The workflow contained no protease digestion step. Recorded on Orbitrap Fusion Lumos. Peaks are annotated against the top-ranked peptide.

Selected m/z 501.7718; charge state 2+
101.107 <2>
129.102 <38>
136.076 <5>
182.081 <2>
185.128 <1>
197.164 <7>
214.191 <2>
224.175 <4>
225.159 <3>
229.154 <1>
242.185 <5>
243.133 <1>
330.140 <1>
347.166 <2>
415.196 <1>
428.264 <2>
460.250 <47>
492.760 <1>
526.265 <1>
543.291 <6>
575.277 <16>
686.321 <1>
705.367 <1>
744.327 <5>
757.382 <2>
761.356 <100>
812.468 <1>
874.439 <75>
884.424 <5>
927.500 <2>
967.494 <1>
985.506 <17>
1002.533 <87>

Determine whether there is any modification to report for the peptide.
No modification to report.

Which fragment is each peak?
- 347.166: y3 +RDG
- 460.250: y4 +I
- 575.277: y5 +D
- 761.356: y6 +W
- 874.439: y7 +L
- 242.185: b2 +KL
- 428.264: b3 +W
- 543.291: b4 +D
- 812.468: b6 +IR
- 927.500: b7 +D
- 330.140: y3-NH3
- 744.327: y6-NH3
- 224.175: b2-H2O
- 225.159: b2-NH3
- 526.265: b4-NH3
- 101.107: a1
- 214.191: a2
- 492.760: p-H2O 2+
- 1002.533: p
- 415.196: int LWD

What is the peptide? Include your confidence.
KLWDIRDG
Certainty: confident, 98%
Other candidates: none

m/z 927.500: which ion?
Identity of m/z 927.500: b7 - the first 7 residues (KLWDIRD), charge 1+.

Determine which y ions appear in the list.
y3, y4, y5, y6 and y7.

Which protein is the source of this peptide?
Guanine nucleotide-binding protein subunit beta-4 (GNB4, Q9HAV0, Homo sapiens), residues 209 to 216.

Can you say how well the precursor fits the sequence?
A theoretical m/z of 501.7720 puts the error at -0.4 ppm.